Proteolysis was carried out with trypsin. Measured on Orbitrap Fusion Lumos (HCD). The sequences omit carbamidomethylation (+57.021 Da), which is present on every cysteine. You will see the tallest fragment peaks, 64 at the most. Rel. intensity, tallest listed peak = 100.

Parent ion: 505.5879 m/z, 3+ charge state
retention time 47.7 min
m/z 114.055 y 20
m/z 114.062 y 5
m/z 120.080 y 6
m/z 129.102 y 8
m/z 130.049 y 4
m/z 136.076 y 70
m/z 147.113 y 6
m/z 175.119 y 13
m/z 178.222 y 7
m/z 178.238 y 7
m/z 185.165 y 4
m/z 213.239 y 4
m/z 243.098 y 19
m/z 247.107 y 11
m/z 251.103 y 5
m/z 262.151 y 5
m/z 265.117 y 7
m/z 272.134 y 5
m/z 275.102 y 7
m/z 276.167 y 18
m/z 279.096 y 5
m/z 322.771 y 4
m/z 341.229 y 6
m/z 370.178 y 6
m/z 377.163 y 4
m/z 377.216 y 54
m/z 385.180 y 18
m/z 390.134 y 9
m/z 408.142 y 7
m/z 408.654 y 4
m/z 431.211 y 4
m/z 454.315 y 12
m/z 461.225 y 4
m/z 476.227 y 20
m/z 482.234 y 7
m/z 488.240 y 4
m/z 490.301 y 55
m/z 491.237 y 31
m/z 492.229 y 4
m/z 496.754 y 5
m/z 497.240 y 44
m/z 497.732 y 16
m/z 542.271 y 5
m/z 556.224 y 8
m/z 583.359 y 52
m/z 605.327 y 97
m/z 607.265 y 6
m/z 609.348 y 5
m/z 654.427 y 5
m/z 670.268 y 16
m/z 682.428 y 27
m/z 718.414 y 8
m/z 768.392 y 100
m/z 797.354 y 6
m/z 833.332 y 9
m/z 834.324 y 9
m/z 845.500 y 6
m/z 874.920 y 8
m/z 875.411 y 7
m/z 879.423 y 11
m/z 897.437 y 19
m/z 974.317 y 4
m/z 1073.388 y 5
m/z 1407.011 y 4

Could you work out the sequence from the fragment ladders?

The neutral mass is 1513.742 Da for the 3+ precursor at m/z 505.5879.

y ions: C-terminus first, starting mass water plus a proton (19.018):
y1 175.119: +156.101 = R
y2 262.151: +87.032 = S
y4 556.224: +294.073 = possibly M(+15.99) + M(+15.99)
y5 670.268: +114.044 = N
y6 833.332: +163.064 = Y
Step from the final y ion to the whole peptide (MH+): 681.42 = a gap, not read here

b series | from N-terminus | start H+ (1.007):
b? 341.229: +340.222 = a gap, not read here
b? 454.315: +113.086 = L/I
b? 583.359: +129.044 = E
b? 682.428: +99.069 = V

Reading, N- to C-terminus: [340.222]LEVYN[294.073]SR (unresolved stretches are given as masses). Read L as L or I.

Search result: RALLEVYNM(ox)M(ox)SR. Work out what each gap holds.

- RAL: calculated 340.222, observed 340.222
- M(ox)M(ox): calculated 294.071, observed 294.073
Whole peptide: calculated 1513.738 Da, measured 1513.742.

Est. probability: 0.99
Peak labels:
y1	175.12
y2	262.15
y4	556.22
y5	670.27
y6	833.33
b3	341.23
b4	454.32
b5	583.36
b6	682.43
y4-CH4SO	492.23
y6-NH3++	408.65
immonium Y	136.08